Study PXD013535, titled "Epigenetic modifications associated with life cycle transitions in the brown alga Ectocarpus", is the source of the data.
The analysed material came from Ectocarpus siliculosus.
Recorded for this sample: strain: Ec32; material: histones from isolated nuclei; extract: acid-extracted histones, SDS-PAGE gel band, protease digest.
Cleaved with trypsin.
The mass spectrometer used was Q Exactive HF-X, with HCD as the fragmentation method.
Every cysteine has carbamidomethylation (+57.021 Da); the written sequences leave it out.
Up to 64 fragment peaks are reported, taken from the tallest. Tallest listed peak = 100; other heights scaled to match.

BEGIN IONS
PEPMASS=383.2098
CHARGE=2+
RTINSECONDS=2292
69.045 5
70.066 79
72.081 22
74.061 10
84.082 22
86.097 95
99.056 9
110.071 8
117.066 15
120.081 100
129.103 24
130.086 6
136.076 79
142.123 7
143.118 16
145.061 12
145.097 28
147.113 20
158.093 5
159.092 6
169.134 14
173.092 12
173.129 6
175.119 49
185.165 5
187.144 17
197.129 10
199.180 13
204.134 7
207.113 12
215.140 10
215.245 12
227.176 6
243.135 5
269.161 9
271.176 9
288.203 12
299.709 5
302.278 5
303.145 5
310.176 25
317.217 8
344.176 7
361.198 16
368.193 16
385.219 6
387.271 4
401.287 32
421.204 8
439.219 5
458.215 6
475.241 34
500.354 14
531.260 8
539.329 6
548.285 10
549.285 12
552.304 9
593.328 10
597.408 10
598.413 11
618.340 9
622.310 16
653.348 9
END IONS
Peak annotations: 147.113 y1 | 204.134 y2 | 317.217 y3 | 593.328 y5 | 173.092 b2 | 129.103 y1-H2O | 130.086 y1-NH3 | 74.061 a1 | 145.097 a2 | 84.082 Imm-K-NH3 | 86.097 Imm-L/I | 120.081 Imm-F
Suggested sequence: TAFELGK
Confidence: very likely, 95%
Modifications: none; Elemental formula: C35H56N8O11; Monoisotopic mass: 764.4069 Da; Bonds covered: 4 of 6; Protein: DNA topoisomerase (ATP-hydrolyzing) (Esi_0056_0068, D8LPZ0); Taxon: Ectocarpus siliculosus; Residues whose order the peaks leave open: T1-A2, F3-E4
Likely co-fragmented peptide: KAANYPVLIR (3+, m/z 382.23): 175.119 y1 | 271.176 b3 | 288.203 y2 | 385.219 b4 | 401.287 y3 | 500.354 y4 | 548.285 b5 | 597.408 y5